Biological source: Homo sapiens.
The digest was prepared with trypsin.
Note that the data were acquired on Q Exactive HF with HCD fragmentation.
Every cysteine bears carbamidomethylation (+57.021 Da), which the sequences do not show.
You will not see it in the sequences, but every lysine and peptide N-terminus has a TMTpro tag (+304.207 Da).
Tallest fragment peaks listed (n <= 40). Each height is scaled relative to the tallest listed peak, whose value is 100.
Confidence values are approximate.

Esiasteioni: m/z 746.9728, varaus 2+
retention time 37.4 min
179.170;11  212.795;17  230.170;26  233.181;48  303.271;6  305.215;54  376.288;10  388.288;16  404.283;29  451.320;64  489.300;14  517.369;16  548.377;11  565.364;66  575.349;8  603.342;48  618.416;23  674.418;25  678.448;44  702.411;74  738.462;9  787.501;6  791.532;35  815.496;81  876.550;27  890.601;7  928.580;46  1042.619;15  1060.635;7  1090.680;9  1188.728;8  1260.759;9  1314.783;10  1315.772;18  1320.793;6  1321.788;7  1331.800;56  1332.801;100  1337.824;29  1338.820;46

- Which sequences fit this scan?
    PSNVLINK (0.99)

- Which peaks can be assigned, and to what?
  451.320 -> y1; 565.364 -> y2; 678.448 -> y3; 791.532 -> y4; 890.601 -> y5; 489.300 -> b2; 603.342 -> b3; 702.411 -> b4; 815.496 -> b5; 928.580 -> b6; 1042.619 -> b7; 575.349 -> a3; 674.418 -> a4; 787.501 -> a5; 738.462 -> prec-17^2+; 305.215 -> tag ion

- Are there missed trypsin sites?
  No missed cleavages.

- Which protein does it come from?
  Dual specificity mitogen-activated protein kinase kinase 3 (MAP2K3, P46734), residues 193 to 200.

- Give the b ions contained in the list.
  b2, b3, b4, b5, b6 and b7.

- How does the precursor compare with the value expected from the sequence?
  The calculated value is m/z 746.9708, and the resulting error is +2.7 ppm.